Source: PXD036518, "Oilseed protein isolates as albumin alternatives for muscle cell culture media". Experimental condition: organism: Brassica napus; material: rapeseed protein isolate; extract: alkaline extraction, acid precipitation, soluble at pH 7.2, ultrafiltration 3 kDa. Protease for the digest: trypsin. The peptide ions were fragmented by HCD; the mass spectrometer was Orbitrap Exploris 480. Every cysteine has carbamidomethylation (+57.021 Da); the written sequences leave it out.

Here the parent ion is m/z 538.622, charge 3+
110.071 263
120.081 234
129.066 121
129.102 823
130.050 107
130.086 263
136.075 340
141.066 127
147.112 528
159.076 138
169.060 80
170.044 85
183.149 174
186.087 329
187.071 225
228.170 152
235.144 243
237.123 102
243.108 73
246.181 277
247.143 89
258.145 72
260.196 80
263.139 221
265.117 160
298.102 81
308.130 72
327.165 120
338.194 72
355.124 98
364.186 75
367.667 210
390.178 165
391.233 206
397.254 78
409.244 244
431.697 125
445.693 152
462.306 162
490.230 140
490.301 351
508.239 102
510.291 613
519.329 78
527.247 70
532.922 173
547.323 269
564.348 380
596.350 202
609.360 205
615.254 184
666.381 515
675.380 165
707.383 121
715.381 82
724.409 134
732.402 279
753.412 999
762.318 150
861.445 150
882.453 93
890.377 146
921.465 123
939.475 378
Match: KVYVGQGESGVTYVK (very strong)
Mods: none
Chemical formula: C73H116N18O23
Calculated mass: 1612.8461 Da
Observed mass: 1612.844 Da
Stretches of unproven order: K1-V2
Fragment annotation:
129.102: y1-H2O
130.086: y1-NH3
136.075: Imm-Y
147.112: y1
159.076: internal-GE-CO
169.060: internal-GE-H2O
186.087: internal-GQ
187.071: internal-GE
228.170: b2
235.144: internal-VY-CO
237.123: internal-TY-CO
243.108: internal-GQG
246.181: y2
258.145: internal-GVT
263.139: internal-VY
265.117: internal-TY
338.194: b6²⁺
364.186: internal-VTY
391.233: b3
409.244: y3
462.306: a4
490.301: b4
510.291: y4
519.329: a5
547.323: b5
609.360: y5
666.381: y6
675.380: b6
715.381: b7-NH3
732.402: b7
753.412: y7
861.445: b8
882.453: y8
921.465: y9-H2O
939.475: y9